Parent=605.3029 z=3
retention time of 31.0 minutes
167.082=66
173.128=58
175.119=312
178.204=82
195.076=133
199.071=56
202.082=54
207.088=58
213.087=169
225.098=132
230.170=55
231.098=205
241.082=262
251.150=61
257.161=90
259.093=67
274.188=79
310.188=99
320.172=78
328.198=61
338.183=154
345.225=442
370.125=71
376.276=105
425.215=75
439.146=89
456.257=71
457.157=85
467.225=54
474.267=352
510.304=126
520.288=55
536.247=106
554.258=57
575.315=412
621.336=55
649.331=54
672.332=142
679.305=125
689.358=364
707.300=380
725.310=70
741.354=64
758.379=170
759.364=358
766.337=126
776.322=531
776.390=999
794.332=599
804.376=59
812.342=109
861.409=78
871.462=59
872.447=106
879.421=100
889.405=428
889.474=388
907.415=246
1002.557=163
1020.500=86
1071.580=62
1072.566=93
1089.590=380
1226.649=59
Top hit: EEESLHSIISNTEAVR (0.99)
Modifications: none
Monoisotopic mass: 1812.8854 Da
Precursor error: +0.8 ppm
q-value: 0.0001
Source protein: Heat shock protein 75 kDa, mitochondrial (Trap1, Q9CQN1)
Location: 69-84
Peak annotations:
m/z 175.119: y1
m/z 202.082: int. SN
m/z 207.088: int. HS-H2O
m/z 225.098: int. HS
m/z 231.098: a2
m/z 241.082: b2-H2O
m/z 251.150: int. LH
m/z 257.161: y2-NH3
m/z 259.093: b2
m/z 274.188: y2
m/z 320.172: int. SLH-H2O
m/z 328.198: y3-NH3
m/z 338.183: int. SLH
m/z 345.225: y3
m/z 370.125: b3-H2O
m/z 425.215: int. SLHS
m/z 456.257: y4-H2O
m/z 457.157: b4-H2O
m/z 467.225: int. ESLH
m/z 474.267: y4
m/z 575.315: y5
m/z 672.332: y6-NH3
m/z 689.358: y6
m/z 707.300: b6-H2O
m/z 725.310: b6
m/z 758.379: y7-H2O
m/z 759.364: y7-NH3
m/z 776.390: y7
m/z 794.332: b7-H2O
m/z 812.342: b7
m/z 871.462: y8-H2O
m/z 872.447: y8-NH3
m/z 889.474: y8
m/z 907.415: b8-H2O
m/z 1002.557: y9
m/z 1020.500: b9-H2O
m/z 1071.580: y10-H2O
m/z 1072.566: y10-NH3
m/z 1089.590: y10
m/z 1226.649: y11

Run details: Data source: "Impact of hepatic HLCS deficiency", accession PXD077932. The sample analysed here came from Mus musculus. The sample: run type: fraction series; material: liver; genotype: Hlcs floxed; time: 24 h fasted; tmt mix: eGFP-injected control and iCre-injected Hlcs liver knockout; fraction: 1. The digest was prepared with trypsin. Instrument = Orbitrap Fusion Lumos; fragmentation = HCD.